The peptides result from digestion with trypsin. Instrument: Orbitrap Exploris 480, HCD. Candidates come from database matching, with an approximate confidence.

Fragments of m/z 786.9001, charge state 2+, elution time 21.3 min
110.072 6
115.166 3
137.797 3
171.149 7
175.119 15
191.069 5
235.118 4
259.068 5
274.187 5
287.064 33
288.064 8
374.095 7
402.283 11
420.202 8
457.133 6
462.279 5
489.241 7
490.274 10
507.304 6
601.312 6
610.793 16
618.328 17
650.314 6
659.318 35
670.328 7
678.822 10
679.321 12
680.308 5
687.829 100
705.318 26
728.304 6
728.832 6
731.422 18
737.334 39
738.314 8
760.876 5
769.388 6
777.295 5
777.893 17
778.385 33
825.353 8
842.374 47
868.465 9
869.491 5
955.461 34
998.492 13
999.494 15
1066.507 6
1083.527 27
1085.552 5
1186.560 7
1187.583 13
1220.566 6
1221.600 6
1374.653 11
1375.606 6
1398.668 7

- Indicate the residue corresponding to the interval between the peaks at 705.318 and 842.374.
  The two peaks differ by 137.056; this matches histidine (H), residue mass 137.059.

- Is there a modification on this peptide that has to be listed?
  No, nothing to report.

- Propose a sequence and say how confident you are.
    VVGPHQLHSEANER (very strong, 99%)

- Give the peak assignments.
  {"110.072": "imm. H", "171.149": "a2+", "175.119": "y1+", "235.118": "int(PH)", "420.202": "int(GPHQ)", "462.279": "a5+", "489.241": "y4+", "490.274": "b5+", "601.312": "b6-NH3+", "610.793": "y10++", "618.328": "b6+", "650.314": "y11-H2O++", "659.318": "y11++", "678.822": "y12-H2O++", "679.321": "y12-NH3++", "687.829": "y12++", "705.318": "y6+", "731.422": "b7+", "777.893": "prec-H2O++", "778.385": "prec-NH3++", "825.353": "y7-NH3+", "842.374": "y7+", "868.465": "b8+", "955.461": "y8+", "1083.527": "y9+", "1220.566": "y10+", "1374.653": "y12+", "1398.668": "b13+"}

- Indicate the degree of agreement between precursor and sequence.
  The calculated value is m/z 786.8975, and the resulting error is +3.3 ppm.